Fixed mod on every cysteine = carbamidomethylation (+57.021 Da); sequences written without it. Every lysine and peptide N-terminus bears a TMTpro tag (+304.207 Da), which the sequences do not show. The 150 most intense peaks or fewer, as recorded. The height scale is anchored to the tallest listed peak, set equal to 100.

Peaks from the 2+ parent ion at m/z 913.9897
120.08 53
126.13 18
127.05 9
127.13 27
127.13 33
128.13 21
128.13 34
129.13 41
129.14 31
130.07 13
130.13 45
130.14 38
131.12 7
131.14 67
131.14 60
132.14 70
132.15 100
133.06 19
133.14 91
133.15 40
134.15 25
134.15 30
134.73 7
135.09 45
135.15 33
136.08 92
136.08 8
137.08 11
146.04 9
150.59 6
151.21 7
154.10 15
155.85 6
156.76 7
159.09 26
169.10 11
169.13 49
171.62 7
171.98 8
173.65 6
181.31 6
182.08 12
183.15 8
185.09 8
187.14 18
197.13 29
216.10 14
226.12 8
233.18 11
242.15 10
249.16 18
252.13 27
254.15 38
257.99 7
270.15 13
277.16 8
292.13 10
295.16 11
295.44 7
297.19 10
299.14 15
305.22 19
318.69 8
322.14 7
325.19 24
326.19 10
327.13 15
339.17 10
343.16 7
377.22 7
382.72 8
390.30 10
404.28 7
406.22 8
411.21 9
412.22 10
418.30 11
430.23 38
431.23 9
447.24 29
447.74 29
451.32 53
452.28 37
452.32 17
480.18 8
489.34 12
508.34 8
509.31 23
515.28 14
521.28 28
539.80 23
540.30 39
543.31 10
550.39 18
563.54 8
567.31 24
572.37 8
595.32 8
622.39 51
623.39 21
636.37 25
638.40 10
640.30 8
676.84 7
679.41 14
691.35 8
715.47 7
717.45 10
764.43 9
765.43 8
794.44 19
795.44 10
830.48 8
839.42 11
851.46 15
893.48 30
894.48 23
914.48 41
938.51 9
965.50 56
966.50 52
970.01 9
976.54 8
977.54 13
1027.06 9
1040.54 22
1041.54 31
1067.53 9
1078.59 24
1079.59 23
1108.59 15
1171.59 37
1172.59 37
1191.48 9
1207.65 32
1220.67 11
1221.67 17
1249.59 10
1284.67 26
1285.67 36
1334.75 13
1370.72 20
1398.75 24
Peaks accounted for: 430.23: y5, 543.31: y6, 418.30: b1, 489.34: b2, 636.37: b3, 764.43: b4, 893.48: b5, 1040.54: b6, 1171.59: b7, 1284.67: b8, 216.10: y3-H2O, 412.22: y5-H2O, 572.37: b3-CH4SO, 1220.67: b8-CH4SO, 390.30: a1, 120.08: Imm-F, 305.22: cleaved tag, 126.13: tag reporter, 127.13: tag reporter, 127.13: tag reporter, 128.13: tag reporter, 128.13: tag reporter, 129.13: tag reporter, 129.14: tag reporter, 130.13: tag reporter, 130.14: tag reporter, 131.14: tag reporter, 131.14: tag reporter, 132.14: tag reporter, 132.15: tag reporter, 133.14: tag reporter, 133.15: tag reporter, 134.15: tag reporter, 134.15: tag reporter, 135.15: tag reporter, 431.23: y5 isotope, 765.43: b4 isotope, 894.48: b5 isotope, 1172.59: b7 isotope, 1221.67: b8-CH4SO isotope, 1285.67: b8 isotope
Matches:
1. LAM[Oxidation]QEFMILPVGAS (prob. 0.99)
Elemental formula: C76[13C]7H136N16[15N]2O23S2; Error: +0.3 ppm; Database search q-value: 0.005; Residues whose order the peaks leave open: P10-S14

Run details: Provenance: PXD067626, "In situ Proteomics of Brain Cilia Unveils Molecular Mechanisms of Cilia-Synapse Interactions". In terms of species, the sample is from Mus musculus. Sample conditions: extract: streptavidin-enriched biotinylated proteins; fraction: fraction 7. The digest was prepared with trypsin. Which fragmentation method? HCD.